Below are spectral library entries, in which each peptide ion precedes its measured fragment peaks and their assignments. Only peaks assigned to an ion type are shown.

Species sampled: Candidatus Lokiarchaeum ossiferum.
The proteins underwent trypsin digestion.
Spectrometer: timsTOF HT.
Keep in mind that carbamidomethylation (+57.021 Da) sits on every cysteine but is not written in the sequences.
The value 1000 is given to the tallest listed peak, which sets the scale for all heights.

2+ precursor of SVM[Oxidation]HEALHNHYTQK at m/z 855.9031
<peaks>
    [376.218,83] [y3]
    [471.202,67] [b4]
    [536.245,52] [b5-CH4SO]
    [539.281,55] [y4]
    [600.243,265] [b5]
    [671.284,57] [b6]
    [676.341,57] [y5]
    [689.336,70] [y11++]
    [710.310,50] [b12-NH3++]
    [762.849,38] [y12++]
    [773.846,51] [b13-H2O++]
    [782.854,101] [b13++]
    [783.352,121] [b13++ iso1]
    [790.384,140] [y6]
    [823.904,903] [parent-CH4SO++]
    [824.407,1000] [parent-CH4SO++ iso1]
    [846.910,181] [parent-H2O++]
    [847.399,533] [parent-NH3++]
    [927.456,103] [y7]
    [1040.516,109] [y8]
    [1111.562,91] [y9]
    [1240.622,47] [y10]
</peaks>
Match probability: 99%

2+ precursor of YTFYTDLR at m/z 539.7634
<peaks>
    [265.120,35] [b2]
    [288.205,61] [y2]
    [386.197,18] [y3-NH3]
    [394.178,75] [b3-H2O]
    [398.701,54] [y6-H2O++]
    [403.231,61] [y3]
    [407.711,50] [y6++]
    [486.264,23] [y4-H2O]
    [504.279,237] [y4]
    [527.215,23] [internal FYTD]
    [667.341,833] [y5]
    [791.319,27] [b6]
    [797.390,39] [y6-NH3]
    [814.410,1000] [y6]
    [897.452,117] [y7-H2O]
    [915.460,333] [y7]
</peaks>
Match probability: 99%